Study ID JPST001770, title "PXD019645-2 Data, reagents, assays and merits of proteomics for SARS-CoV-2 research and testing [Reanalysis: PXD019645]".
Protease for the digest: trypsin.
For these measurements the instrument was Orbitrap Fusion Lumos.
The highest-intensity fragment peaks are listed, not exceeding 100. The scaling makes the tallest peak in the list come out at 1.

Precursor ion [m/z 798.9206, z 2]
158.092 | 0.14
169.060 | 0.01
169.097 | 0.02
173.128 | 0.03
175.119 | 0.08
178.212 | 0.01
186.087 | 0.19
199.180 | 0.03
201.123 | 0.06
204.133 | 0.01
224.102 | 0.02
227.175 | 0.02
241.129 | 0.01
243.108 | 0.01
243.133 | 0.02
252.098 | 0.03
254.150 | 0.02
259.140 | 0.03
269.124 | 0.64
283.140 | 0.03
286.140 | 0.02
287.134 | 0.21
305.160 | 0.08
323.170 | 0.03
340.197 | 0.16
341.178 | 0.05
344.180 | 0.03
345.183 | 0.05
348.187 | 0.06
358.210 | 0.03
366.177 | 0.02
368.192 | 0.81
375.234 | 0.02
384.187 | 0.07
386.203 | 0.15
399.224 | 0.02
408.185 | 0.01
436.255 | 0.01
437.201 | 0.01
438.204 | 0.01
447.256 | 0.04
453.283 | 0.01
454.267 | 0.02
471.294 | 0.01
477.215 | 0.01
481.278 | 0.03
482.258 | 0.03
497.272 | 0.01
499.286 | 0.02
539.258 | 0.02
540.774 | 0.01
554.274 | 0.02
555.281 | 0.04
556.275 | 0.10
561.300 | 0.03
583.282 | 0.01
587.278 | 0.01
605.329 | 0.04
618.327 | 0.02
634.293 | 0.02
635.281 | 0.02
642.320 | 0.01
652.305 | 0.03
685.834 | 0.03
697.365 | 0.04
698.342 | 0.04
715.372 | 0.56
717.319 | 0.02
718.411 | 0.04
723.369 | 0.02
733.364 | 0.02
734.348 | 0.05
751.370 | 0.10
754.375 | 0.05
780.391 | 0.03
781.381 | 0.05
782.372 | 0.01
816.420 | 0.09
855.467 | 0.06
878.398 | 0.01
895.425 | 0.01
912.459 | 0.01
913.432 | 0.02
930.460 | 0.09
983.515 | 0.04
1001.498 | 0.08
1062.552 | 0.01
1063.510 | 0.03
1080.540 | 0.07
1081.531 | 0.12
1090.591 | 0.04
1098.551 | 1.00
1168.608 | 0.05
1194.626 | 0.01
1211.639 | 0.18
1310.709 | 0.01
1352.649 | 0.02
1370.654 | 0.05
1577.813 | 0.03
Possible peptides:
  LLSDGQQHLTESLR: very likely
PTMs: none
Formula: C67H113N21O24
Calculated monoisotopic mass: 1595.8267 Da
Precursor mass error: -0.1 ppm
Intensity explained: 10%
Measured neutral mass: 1595.827 Da
Explained peaks: 158.09 y1-NH3 | 175.12 y1 | 855.47 y7 | 1370.65 y12 | 1168.61 y10 | 718.41 y6 | 983.52 y8 | 605.33 y5 | 199.18 a2 | 358.21 y3-NH3 | 685.83 y12++ | 733.36 y13-H2O++ | 375.23 y3 | 1352.65 y12-H2O | 227.18 b2 | 642.32 y11++